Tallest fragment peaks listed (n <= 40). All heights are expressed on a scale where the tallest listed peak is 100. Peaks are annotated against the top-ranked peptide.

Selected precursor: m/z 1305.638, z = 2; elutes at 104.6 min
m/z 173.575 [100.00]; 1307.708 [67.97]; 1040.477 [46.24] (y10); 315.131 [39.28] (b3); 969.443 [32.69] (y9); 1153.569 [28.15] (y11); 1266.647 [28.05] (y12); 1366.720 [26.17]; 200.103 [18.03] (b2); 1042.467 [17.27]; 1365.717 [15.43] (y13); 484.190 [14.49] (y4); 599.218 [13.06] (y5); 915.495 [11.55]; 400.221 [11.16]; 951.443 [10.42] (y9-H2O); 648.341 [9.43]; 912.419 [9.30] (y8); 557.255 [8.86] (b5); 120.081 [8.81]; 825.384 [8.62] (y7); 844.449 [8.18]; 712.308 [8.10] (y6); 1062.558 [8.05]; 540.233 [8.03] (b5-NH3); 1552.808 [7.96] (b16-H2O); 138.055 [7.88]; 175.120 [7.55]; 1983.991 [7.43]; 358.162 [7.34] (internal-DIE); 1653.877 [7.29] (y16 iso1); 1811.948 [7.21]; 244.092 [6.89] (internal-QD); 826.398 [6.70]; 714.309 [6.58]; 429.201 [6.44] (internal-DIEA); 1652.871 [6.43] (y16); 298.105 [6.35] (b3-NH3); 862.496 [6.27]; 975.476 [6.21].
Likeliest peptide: AQDIEAGDGTTSVVIIAGSLLDSC[Methylthio]TK (99%)
Mods: methylthio (MMTS) blocking on C24
Monoisotopic mass: 2609.2564 Da
Explained intensity: 51%
Protein's organism: Mus musculus
Observed mass: 2609.261 Da
Order not fixed by the main ion series: A1-Q2, I4-E5, A6-T10, T11-V13, S23-K26

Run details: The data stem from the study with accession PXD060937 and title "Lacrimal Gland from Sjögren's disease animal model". Source species: Mus musculus. Peptides were generated by digestion with trypsin. Instrument = Orbitrap Fusion ETD; fragmentation = HCD.